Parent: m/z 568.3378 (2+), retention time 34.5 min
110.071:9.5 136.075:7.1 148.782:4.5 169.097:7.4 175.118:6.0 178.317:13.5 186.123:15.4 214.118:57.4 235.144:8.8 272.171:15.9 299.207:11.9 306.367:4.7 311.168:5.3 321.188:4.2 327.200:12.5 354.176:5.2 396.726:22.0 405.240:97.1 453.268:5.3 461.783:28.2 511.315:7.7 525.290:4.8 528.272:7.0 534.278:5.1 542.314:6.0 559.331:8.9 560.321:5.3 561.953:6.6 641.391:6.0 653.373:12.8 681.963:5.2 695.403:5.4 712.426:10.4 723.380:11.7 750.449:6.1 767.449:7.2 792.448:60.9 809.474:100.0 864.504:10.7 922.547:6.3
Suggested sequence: GGVLPAVNRPR
Probability: 99%
Elemental formula: C49H86N18O13 | Precursor mass error: -1.0 ppm | Matched intensity: 78% | Backbone bonds with an ion: 7 of 10 | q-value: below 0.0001 | Neutral mass: 1134.661 Da | Peptide ends: one end was not made by the enzyme | Residues the ladder does not order: A6-V7, N8-R9
Peak annotations: 809.47 y7, 405.24 y7++, 792.45 y7-NH3, 214.12 b3, 461.78 y8++, 396.73 y7-NH3++, 272.17 y2, 186.12 a3, 327.20 b4, 299.21 a4, 864.50 b9, 712.43 y6, 559.33 parent-H2O++, 511.32 y9++, 169.10 internal-PA, 922.55 y8, 542.31 y4, 175.12 y1, 453.27 y8-NH3++, 525.29 y4-NH3

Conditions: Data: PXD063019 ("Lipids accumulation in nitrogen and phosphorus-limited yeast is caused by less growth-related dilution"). The study's record names Yarrowia lipolytica and Rhodotorula toruloides. The sample: strain: IFO0880; material: cells; method: label-free data-dependent acquisition, Orbitrap Fusion Lumos. The enzyme used for digestion was trypsin. Fragmentation technique: HCD.